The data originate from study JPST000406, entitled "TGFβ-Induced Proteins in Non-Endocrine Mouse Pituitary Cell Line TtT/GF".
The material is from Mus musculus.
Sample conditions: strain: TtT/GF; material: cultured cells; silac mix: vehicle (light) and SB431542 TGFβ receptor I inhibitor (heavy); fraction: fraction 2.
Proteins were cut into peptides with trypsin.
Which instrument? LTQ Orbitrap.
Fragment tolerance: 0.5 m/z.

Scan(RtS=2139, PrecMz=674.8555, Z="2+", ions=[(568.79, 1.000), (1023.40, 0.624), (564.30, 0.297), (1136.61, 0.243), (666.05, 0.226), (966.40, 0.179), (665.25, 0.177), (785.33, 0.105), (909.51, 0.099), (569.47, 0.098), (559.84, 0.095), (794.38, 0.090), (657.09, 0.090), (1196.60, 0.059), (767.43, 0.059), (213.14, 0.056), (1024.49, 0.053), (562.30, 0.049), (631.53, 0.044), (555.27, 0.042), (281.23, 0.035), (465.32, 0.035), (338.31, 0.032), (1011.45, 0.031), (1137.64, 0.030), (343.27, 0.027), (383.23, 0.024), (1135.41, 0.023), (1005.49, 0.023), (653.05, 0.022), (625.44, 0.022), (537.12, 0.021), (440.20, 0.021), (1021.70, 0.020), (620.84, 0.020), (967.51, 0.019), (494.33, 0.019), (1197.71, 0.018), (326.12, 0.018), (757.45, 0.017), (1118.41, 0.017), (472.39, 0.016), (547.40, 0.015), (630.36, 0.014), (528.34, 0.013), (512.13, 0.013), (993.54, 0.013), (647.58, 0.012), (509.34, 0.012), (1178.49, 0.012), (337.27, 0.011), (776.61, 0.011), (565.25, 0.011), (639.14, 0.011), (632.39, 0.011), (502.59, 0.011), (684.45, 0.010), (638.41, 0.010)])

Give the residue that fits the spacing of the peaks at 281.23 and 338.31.
A residue mass of 57.02, that of glycine (G), matches the observed gap of 57.08.

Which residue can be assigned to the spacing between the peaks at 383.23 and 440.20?
They sit 56.97 apart, and that matches glycine (G) (residue mass 57.02).

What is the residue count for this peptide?
Number of residues: 13.

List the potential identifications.
- VLIGGDETPEGQK(+6.02) (prob. 99%)

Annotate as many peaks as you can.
{"213.14": "b2", "281.23": "y2", "338.31": "y3", "383.23": "b4", "440.20": "b5", "555.27": "b6", "559.84": "y11-H2O++", "564.30": "y5", "565.25": "y5 iso1", "568.79": "y11++", "625.44": "y12++", "665.25": "y6", "666.05": "p-H2O++", "767.43": "b8-H2O", "785.33": "b8", "794.38": "y7", "909.51": "y8", "966.40": "y9", "967.51": "y9 iso1", "1005.49": "y10-H2O", "1011.45": "b10", "1023.40": "y10", "1024.49": "y10 iso1", "1136.61": "y11", "1137.64": "y11 iso1", "1196.60": "b12", "1197.71": "b12 iso1"}

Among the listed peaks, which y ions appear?
y2, y3, y5, y6, y7, y8, y9, y10, y11 and y12.

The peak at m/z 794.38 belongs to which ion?
The identity of the m/z 794.38 peak is y7: the last 7 residues (ETPEGQK), charge 1+.